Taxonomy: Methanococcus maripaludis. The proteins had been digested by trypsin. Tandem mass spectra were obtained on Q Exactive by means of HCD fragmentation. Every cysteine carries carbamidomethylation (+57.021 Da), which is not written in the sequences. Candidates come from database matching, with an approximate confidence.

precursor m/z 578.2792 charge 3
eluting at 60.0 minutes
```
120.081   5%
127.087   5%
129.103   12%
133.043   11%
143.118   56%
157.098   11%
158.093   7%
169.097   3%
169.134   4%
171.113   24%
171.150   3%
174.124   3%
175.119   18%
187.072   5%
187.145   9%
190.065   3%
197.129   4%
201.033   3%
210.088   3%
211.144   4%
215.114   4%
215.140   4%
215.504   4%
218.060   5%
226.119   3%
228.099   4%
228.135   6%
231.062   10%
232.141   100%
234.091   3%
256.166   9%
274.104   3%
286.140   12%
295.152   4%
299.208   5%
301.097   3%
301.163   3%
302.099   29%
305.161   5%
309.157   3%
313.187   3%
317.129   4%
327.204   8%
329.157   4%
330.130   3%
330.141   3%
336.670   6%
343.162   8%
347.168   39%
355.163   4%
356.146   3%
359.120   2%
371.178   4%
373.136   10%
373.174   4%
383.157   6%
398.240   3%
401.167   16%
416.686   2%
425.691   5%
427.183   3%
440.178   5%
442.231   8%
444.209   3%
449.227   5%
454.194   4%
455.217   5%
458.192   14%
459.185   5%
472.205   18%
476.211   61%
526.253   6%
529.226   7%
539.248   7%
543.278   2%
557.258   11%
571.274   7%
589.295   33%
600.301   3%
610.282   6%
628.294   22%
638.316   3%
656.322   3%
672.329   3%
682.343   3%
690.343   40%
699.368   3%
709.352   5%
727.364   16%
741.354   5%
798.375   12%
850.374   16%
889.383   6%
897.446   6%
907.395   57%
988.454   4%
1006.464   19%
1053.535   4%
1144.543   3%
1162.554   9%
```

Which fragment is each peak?
129.103	int. VG-CO
133.043	immonium C(cam)
143.118	a2+
157.098	int. VG
158.093	y1-NH3+
171.113	b2+
175.119	y1+
187.072	int. DA
187.145	int. TI-CO
190.065	int. GC-CO
197.129	int. TI-H2O
215.114	y2-NH3+
215.140	int. TI
218.060	int. GC
228.135	int. AVG
231.062	int. DD
232.141	y2+
256.166	int. VGV
286.140	b3+
295.152	y5++
302.099	int. DDA
313.187	int. GVVG
317.129	int. VGC
327.204	int. AVGV
329.157	y3-H2O+
330.130	int. VDD
330.141	y3-NH3+
336.670	y6-H2O++
343.162	int. DAVG
347.168	y3+
373.174	a4+
383.157	b4-H2O+
401.167	b4+
416.686	y7-H2O++
425.691	y7++
444.209	a5+
459.185	y4-NH3+
472.205	b5+
476.211	y4+
543.278	a6+
571.274	b6+
589.295	y5+
600.301	a7+
610.282	b7-H2O+
628.294	b7+
672.329	y6-H2O+
690.343	y6+
699.368	a8+
709.352	b8-H2O+
727.364	b8+
850.374	y7+
889.383	y8-H2O+
907.395	y8+
988.454	y9-H2O+
1006.464	y9+
1144.543	b12+
1162.554	y11+

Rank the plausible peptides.
AVDDAVGVVGCTIEDGR
How sure: confident
Other candidates: none in contention

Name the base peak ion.
Ion y2+ is the peak at m/z 232.141: the last 2 residues (GR), charge 1+.